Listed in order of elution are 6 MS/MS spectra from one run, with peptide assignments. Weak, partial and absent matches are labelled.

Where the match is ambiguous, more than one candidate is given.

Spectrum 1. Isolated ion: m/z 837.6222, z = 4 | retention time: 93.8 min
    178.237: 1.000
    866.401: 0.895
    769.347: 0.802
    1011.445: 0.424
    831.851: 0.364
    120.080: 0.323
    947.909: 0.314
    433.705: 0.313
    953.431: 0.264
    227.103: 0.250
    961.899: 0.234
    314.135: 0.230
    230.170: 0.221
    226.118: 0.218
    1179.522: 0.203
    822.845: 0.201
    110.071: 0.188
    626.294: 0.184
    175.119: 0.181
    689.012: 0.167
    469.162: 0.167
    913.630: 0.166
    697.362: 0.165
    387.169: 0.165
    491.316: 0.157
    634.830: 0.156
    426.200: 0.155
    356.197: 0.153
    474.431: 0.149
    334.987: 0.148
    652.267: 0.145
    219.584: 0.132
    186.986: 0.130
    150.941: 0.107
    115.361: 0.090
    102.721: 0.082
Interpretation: EAEEEFWHNQHPQPYVFPESPGGTSYER - probable, 90%
Chemical formula: C151H203N39O49
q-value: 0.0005
Taxon: Felis catus
Peaks accounted for:
    178.237: 1.000 unknown
    866.401: 0.895 y_8
    769.347: 0.802 y_7
    1011.445: 0.424 b_16(2+)
    831.851: 0.364 b_13(2+)
    120.080: 0.323 imm. F
    947.909: 0.314 unknown
    433.705: 0.313 y_8(2+)
    953.431: 0.264 y_9
    227.103: 0.250 int(PE)
    961.899: 0.234 unknown
    314.135: 0.230 int(PES)
    230.170: 0.221 unknown
    226.118: 0.218 int(PQ)
    1179.522: 0.203 y_11
    822.845: 0.201 b_13-18(2+)
    110.071: 0.188 imm. H
    626.294: 0.184 unknown
    175.119: 0.181 y_1
    689.012: 0.167 unknown
    469.162: 0.167 unknown
    913.630: 0.166 unknown
    697.362: 0.165 unknown
    387.169: 0.165 unknown
    491.316: 0.157 unknown
    634.830: 0.156 unknown
    426.200: 0.155 unknown
    356.197: 0.153 unknown
    474.431: 0.149 unknown
    334.987: 0.148 unknown
    652.267: 0.145 unknown
    219.584: 0.132 unknown
    186.986: 0.130 unknown
    150.941: 0.107 unknown
    115.361: 0.090 unknown
    102.721: 0.082 unknown

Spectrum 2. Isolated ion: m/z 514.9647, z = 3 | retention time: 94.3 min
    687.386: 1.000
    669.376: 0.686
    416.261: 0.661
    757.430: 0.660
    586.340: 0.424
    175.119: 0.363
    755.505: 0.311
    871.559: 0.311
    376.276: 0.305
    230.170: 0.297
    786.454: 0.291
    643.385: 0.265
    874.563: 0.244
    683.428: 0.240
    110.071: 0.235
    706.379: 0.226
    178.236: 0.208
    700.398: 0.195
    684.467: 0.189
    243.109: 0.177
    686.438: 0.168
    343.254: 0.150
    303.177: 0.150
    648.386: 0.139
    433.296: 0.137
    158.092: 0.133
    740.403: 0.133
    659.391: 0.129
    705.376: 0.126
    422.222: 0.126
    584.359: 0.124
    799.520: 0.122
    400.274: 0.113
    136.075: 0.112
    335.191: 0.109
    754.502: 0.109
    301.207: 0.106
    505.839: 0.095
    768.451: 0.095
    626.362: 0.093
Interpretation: (+229.16)-AVDATVNQVLAGR - confident, 99%
Chemical formula: C63[13C]4H116N19[15N]O21
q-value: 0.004
Taxon: Felis catus
Peaks accounted for:
    687.386: 1.000 b_5
    669.376: 0.686 b_5-18
    416.261: 0.661 y_4
    757.430: 0.660 y_7
    586.340: 0.424 b_4
    175.119: 0.363 y_1
    755.505: 0.311 unknown
    871.559: 0.311 unknown
    376.276: 0.305 unknown
    230.170: 0.297 tag ion
    786.454: 0.291 b_6
    643.385: 0.265 y_6
    874.563: 0.244 unknown
    683.428: 0.240 unknown
    110.071: 0.235 unknown
    706.379: 0.226 unknown
    178.236: 0.208 unknown
    700.398: 0.195 unknown
    684.467: 0.189 unknown
    243.109: 0.177 int(NQ)
    686.438: 0.168 unknown
    343.254: 0.150 unknown
    303.177: 0.150 y_3
    648.386: 0.139 unknown
    433.296: 0.137 unknown
    158.092: 0.133 y_1-17
    740.403: 0.133 y_7-17
    659.391: 0.129 a_5
    705.376: 0.126 unknown
    422.222: 0.126 unknown
    584.359: 0.124 unknown
    799.520: 0.122 unknown
    400.274: 0.113 b_2
    136.075: 0.112 unknown
    335.191: 0.109 unknown
    754.502: 0.109 unknown
    301.207: 0.106 b_1
    505.839: 0.095 unknown
    768.451: 0.095 b_6-18
    626.362: 0.093 y_6-17

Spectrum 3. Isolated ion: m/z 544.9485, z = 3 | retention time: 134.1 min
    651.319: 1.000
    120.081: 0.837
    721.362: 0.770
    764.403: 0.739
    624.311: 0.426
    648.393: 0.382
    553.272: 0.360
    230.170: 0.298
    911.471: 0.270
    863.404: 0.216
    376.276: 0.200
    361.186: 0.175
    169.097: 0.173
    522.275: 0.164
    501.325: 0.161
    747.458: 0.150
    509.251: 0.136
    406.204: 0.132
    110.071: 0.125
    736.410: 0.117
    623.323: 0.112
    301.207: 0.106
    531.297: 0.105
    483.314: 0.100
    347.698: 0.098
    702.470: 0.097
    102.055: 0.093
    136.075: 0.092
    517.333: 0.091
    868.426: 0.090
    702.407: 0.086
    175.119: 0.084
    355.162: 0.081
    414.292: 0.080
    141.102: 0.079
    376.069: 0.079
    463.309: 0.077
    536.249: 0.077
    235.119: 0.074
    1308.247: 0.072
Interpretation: (+229.16)-YEELFPAFSGSR picked at isotope +1 - confident, 99%
Chemical formula: C73[13C]4H111N16[15N]O22
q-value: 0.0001
Taxon: Felis catus
Peaks accounted for:
    651.319: 1.000 b_3
    120.081: 0.837 imm. F
    721.362: 0.770 y_7
    764.403: 0.739 b_4
    624.311: 0.426 y_6
    648.393: 0.382 unknown
    553.272: 0.360 y_5
    230.170: 0.298 tag ion
    911.471: 0.270 b_5
    863.404: 0.216 unknown
    376.276: 0.200 unknown
    361.186: 0.175 y_7(2+)
    169.097: 0.173 int(PA)
    522.275: 0.164 b_2
    501.325: 0.161 unknown
    747.458: 0.150 unknown
    509.251: 0.136 unknown
    406.204: 0.132 y_4
    110.071: 0.125 unknown
    736.410: 0.117 a_4
    623.323: 0.112 a_3
    301.207: 0.106 unknown
    531.297: 0.105 unknown
    483.314: 0.100 unknown
    347.698: 0.098 unknown
    702.470: 0.097 unknown
    102.055: 0.093 imm. E
    136.075: 0.092 imm. Y
    517.333: 0.091 unknown
    868.426: 0.090 y_8
    702.407: 0.086 unknown
    175.119: 0.084 y_1
    355.162: 0.081 unknown
    414.292: 0.080 unknown
    141.102: 0.079 int(PA-28)
    376.069: 0.079 unknown
    463.309: 0.077 unknown
    536.249: 0.077 y_5-17
    235.119: 0.074 unknown
    1308.247: 0.072 unknown

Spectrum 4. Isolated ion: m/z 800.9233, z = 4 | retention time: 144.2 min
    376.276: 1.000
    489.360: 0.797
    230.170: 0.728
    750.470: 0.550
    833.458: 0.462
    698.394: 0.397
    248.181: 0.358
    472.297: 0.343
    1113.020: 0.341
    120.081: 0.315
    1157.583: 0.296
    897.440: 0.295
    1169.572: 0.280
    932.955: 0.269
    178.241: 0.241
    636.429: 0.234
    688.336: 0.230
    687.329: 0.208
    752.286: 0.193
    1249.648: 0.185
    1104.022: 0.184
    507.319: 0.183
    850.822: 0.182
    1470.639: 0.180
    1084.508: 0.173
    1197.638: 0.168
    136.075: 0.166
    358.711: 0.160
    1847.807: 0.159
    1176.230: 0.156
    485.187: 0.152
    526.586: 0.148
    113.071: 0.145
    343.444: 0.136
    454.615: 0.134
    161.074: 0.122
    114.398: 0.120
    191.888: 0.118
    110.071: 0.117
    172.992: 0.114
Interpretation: (+229.16)-IEPELDGSSPVTSHDASTN(+0.98)GLINFIK(+229.16) - probable, 85%
Chemical formula: C135[13C]8H228N32[15N]2O48
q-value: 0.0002
Taxon: Felis catus
Peaks accounted for:
    376.276: 1.000 y_1
    489.360: 0.797 y_2
    230.170: 0.728 tag ion
    750.470: 0.550 y_4
    833.458: 0.462 unknown
    698.394: 0.397 b_4
    248.181: 0.358 unknown
    472.297: 0.343 b_2
    1113.020: 0.341 b_20(2+)
    120.081: 0.315 imm. F
    1157.583: 0.296 b_9
    897.440: 0.295 b_15(2+)
    1169.572: 0.280 b_21(2+)
    932.955: 0.269 b_16(2+)
    178.241: 0.241 unknown
    636.429: 0.234 y_3
    688.336: 0.230 unknown
    687.329: 0.208 unknown
    752.286: 0.193 unknown
    1249.648: 0.185 unknown
    1104.022: 0.184 b_20-18(2+)
    507.319: 0.183 unknown
    850.822: 0.182 unknown
    1470.639: 0.180 unknown
    1084.508: 0.173 b_19(2+)
    1197.638: 0.168 unknown
    136.075: 0.166 unknown
    358.711: 0.160 unknown
    1847.807: 0.159 unknown
    1176.230: 0.156 unknown
    485.187: 0.152 unknown
    526.586: 0.148 unknown
    113.071: 0.145 unknown
    343.444: 0.136 unknown
    454.615: 0.134 unknown
    161.074: 0.122 unknown
    114.398: 0.120 unknown
    191.888: 0.118 unknown
    110.071: 0.117 imm. H
    172.992: 0.114 unknown

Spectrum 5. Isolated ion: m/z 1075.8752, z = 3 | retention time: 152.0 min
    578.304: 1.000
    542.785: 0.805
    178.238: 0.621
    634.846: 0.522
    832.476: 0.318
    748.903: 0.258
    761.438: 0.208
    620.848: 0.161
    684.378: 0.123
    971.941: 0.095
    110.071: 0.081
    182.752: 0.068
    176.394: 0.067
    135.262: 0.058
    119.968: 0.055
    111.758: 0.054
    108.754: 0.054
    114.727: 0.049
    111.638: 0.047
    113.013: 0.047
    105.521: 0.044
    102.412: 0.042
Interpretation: (+229.16)-FEALAAHDALVELSGAMNTTAC(+57.02)SLM(+15.99)K(+229.16) - possible, 60%; or (+229.16)-FEALAAHDALVELSGAM(+15.99)NTTAC(+57.02)SLMK(+229.16) - unlikely, 25%
The site of the modification is ambiguous.
Taxon: Felis catus
Peaks accounted for, taking the likeliest candidate:
    578.304: 1.000 b_9(2+)
    542.785: 0.805 b_8(2+)
    178.238: 0.621 unknown
    634.846: 0.522 b_10(2+)
    832.476: 0.318 b_6
    748.903: 0.258 b_12(2+)
    761.438: 0.208 b_5
    620.848: 0.161 unknown
    684.378: 0.123 b_11(2+)
    971.941: 0.095 unknown
    110.071: 0.081 imm. H
    182.752: 0.068 unknown
    176.394: 0.067 unknown
    135.262: 0.058 unknown
    119.968: 0.055 unknown
    111.758: 0.054 unknown
    108.754: 0.054 unknown
    114.727: 0.049 unknown
    111.638: 0.047 unknown
    113.013: 0.047 unknown
    105.521: 0.044 unknown
    102.412: 0.042 unknown

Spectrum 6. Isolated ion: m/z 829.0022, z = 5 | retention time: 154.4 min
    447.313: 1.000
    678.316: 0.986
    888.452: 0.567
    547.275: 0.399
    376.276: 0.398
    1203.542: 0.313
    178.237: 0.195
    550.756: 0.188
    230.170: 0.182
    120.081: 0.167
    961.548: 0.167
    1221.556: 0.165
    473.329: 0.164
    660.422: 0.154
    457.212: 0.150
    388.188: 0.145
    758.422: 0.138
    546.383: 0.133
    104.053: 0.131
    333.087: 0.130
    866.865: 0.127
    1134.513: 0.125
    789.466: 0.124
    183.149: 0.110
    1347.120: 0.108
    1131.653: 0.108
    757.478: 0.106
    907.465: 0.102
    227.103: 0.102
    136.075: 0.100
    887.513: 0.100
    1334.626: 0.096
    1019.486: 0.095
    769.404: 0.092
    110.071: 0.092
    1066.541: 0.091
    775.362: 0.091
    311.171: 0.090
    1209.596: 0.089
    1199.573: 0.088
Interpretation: (+229.16)-MGEMPLMDSILC(+57.02)DGLTDAFHNYHMGITAENVAK(+229.16) picked at isotope +1 - confident, 99%
Chemical formula: C173[13C]8H285N43[15N]2O55S5
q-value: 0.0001
Taxon: Felis catus
Peaks accounted for:
    447.313: 1.000 y_2
    678.316: 0.986 b_4
    888.452: 0.567 b_6
    547.275: 0.399 b_3
    376.276: 0.398 y_1
    1203.542: 0.313 b_9-18
    178.237: 0.195 unknown
    550.756: 0.188 unknown
    230.170: 0.182 tag ion
    120.081: 0.167 imm. F
    961.548: 0.167 y_7
    1221.556: 0.165 b_9
    473.329: 0.164 unknown
    660.422: 0.154 y_4
    457.212: 0.150 int(PLMD)
    388.188: 0.145 unknown
    758.422: 0.138 unknown
    546.383: 0.133 y_3
    104.053: 0.131 imm. M
    333.087: 0.130 int(C(+57.02)DG)
    866.865: 0.127 unknown
    1134.513: 0.125 b_8
    789.466: 0.124 y_5
    183.149: 0.110 unknown
    1347.120: 0.108 y_22(2+)
    1131.653: 0.108 y_9
    757.478: 0.106 unknown
    907.465: 0.102 y_14(2+)
    227.103: 0.102 unknown
    136.075: 0.100 imm. Y
    887.513: 0.100 unknown
    1334.626: 0.096 b_10
    1019.486: 0.095 b_7
    769.404: 0.092 unknown
    110.071: 0.092 imm. H
    1066.541: 0.091 unknown
    775.362: 0.091 b_5
    311.171: 0.090 unknown
    1209.596: 0.089 y_20(2+)
    1199.573: 0.088 unknown

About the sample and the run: The material is from Felis catus. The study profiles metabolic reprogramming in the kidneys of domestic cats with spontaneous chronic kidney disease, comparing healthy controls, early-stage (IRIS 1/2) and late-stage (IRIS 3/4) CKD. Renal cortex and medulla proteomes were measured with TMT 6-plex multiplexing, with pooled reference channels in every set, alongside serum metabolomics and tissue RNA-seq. Sample details: material: kidney medulla. Digest: trypsin. The mass spectrometer used for acquisition was Orbitrap Fusion Lumos.